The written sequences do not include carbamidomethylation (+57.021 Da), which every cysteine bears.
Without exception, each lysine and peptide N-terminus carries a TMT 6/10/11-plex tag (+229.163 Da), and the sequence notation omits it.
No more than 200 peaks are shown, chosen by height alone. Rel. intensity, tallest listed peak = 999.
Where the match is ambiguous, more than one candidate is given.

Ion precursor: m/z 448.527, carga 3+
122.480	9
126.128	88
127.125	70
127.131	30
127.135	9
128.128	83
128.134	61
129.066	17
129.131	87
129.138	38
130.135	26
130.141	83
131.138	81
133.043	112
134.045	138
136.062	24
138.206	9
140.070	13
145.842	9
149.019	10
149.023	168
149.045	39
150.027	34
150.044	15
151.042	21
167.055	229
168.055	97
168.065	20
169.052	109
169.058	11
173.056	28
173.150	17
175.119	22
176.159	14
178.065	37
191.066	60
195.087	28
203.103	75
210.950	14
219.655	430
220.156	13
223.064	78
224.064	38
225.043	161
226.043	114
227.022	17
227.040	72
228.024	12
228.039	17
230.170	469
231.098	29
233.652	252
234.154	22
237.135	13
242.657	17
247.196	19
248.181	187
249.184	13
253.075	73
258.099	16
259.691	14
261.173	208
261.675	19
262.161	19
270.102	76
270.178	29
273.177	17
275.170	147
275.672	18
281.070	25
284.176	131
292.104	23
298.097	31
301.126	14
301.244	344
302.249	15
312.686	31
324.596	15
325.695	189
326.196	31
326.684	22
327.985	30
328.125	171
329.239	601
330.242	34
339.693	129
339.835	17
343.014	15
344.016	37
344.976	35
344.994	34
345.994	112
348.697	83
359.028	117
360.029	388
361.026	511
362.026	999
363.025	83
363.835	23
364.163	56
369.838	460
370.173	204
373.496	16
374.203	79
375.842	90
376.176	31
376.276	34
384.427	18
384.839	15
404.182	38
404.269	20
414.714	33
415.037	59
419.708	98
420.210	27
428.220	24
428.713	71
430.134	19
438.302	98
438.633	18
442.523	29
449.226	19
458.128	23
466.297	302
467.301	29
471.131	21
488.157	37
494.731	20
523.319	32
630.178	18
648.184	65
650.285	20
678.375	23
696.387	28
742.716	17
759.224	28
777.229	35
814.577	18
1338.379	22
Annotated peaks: 134.045 [y(1)], 191.066 [y(2)], 328.125 [y(3)], 488.157 [y(4)], 648.184 [y(5)], 324.596 [y(5)++], 777.229 [y(6)], 329.239 [b(1)], 466.297 [b(2)], 233.652 [b(2)++], 284.176 [b(3)++], 696.387 [b(4)], 348.697 [b(4)++], 428.713 [b(5)++], 173.056 [y(2)-H2O], 630.178 [y(5)-H2O], 759.224 [y(6)-H2O], 275.170 [b(3)-H2O++], 678.375 [b(4)-H2O], 339.693 [b(4)-H2O++], 419.708 [b(5)-H2O++], 301.244 [a(1)], 438.302 [a(2)], 442.523 [p-H2O+++], 458.128 [internal-CCH], 133.043 [immonium C(cam)], 230.170 [tag ion], 126.128 [reporter], 127.125 [reporter], 127.131 [reporter], 127.135 [reporter], 128.128 [reporter], 128.134 [reporter], 129.131 [reporter], 129.138 [reporter], 130.135 [reporter], 130.141 [reporter], 131.138 [reporter], 234.154 [b(2)++ iso1], 275.672 [b(3)-H2O++ iso1], 302.249 [a(1) iso1], 330.242 [b(1) iso1], 420.210 [b(5)-H2O++ iso1], 467.301 [b(2) iso1]
Candidate: VHTECCHGD
Confidence in the match: 99%
Not ruled out: -
Modifications: only the fixed ones
Bond coverage: 8 of 8
Organism: Homo sapiens
Cleavage: one end was not made by the enzyme

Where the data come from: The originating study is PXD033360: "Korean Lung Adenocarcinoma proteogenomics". Material from Homo sapiens was analysed. Recorded for this sample: material: lung tissue; clinical group: never-smoker lung adenocarcinoma without EGFR or ALK alteration; extract: tryptic peptides, high-pH reversed-phase fraction, global proteome; fraction: 12. The proteins had been digested by trypsin. The fragmentation method was HCD, and the measurements were made on Q Exactive.